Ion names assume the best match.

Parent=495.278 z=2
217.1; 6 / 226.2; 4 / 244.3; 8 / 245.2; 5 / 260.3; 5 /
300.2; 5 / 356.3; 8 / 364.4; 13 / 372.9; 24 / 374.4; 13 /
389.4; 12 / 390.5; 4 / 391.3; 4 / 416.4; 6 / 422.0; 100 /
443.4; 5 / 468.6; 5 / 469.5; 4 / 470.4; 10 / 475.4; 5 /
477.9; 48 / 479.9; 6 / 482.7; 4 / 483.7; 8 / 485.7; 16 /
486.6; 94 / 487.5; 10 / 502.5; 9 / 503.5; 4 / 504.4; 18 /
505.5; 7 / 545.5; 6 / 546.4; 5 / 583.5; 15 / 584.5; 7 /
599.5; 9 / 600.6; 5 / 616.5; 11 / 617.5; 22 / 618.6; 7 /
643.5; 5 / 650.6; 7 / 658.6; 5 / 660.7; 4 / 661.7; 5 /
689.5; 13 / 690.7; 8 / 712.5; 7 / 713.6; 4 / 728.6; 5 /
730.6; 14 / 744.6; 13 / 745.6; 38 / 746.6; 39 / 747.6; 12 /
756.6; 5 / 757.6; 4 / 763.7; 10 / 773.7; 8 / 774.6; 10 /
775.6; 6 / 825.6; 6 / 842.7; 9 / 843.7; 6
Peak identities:
m/z 244.3: y_2
m/z 504.4: y_4
m/z 617.5: y_5
m/z 745.6: y_6
m/z 842.7: y_7
m/z 422.0: y_7++
m/z 583.5: b_5
m/z 746.6: b_6
m/z 389.4: y_3-H2O
m/z 599.5: y_5-H2O
m/z 356.3: b_3-NH3
m/z 486.6: parent-H2O++
m/z 390.5: y_3-H2O isotope
m/z 505.5: y_4 isotope
m/z 584.5: b_5 isotope
m/z 618.6: y_5 isotope
m/z 747.6: b_6 isotope
Sequence: FPQLPYPK, 99%
Elemental formula: C50H72N10O11
Calculated monoisotopic mass: 988.5382 Da
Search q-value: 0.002
Precursor neutral mass: 988.541 Da
Residues whose order the peaks leave open: P7-K8

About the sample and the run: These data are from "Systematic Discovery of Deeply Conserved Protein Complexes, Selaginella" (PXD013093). The sample was obtained from Selaginella moellendorffii. Conditions of this sample: run type: fraction series; material: green tissue; extract: native protein extract, size exclusion chromatography; fraction: SEC fraction 20. The digestion used trypsin. Instrument used: Orbitrap Fusion Lumos. The fragment scans are low resolution (about ±0.5 m/z).